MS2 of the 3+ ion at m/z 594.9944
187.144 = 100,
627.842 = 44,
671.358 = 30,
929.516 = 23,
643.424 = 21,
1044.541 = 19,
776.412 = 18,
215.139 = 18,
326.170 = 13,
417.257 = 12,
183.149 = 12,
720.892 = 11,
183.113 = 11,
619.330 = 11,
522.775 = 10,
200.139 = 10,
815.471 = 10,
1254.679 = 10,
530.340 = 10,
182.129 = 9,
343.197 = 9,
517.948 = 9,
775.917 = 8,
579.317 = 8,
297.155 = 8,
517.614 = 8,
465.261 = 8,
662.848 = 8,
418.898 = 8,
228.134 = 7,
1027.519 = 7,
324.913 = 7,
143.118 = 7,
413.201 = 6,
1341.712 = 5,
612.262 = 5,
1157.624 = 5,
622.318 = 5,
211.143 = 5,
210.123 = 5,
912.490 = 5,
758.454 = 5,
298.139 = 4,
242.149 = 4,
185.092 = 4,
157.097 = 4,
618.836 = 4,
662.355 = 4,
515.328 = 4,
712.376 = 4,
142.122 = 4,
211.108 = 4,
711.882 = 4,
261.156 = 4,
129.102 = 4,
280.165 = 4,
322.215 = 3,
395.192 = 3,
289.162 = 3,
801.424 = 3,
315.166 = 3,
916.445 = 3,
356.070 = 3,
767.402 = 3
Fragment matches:
y4 530.340
y5 643.424
y5²⁺ 322.215
y6 758.454
y7 815.471
y8 929.516
y8²⁺ 465.261
y9 1044.541
y9²⁺ 522.775
y10 1157.624
y10²⁺ 579.317
y11 1254.679
y11²⁺ 627.842
y12 1341.712
y12²⁺ 671.358
y13²⁺ 720.892
b2 215.139
b3 343.197
y8-NH3 912.490
y9-NH3 1027.519
y11-H2O²⁺ 618.836
y11-NH3²⁺ 619.330
y12-H2O²⁺ 662.355
y12-NH3²⁺ 662.848
y13-H2O²⁺ 711.882
y13-NH3²⁺ 712.376
y14-H2O²⁺ 775.917
y14-NH3²⁺ 776.412
b3-NH3 326.170
a2 187.144
internal-SP-CO 157.097
internal-SP 185.092
First choice: TLQVSPLDNGDLIREI
Conf.: fairly high, 90%
Modified residues: none; Matched intensity: 71%; Backbone bonds with an ion: 11 of 15; Protein match: Tyrosine-protein phosphatase non-receptor type 6 (PTPN6, P29350); Position in protein: 394-409; Taxon: Homo sapiens

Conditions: organism=Homo sapiens. The experiment used HCD for fragmentation.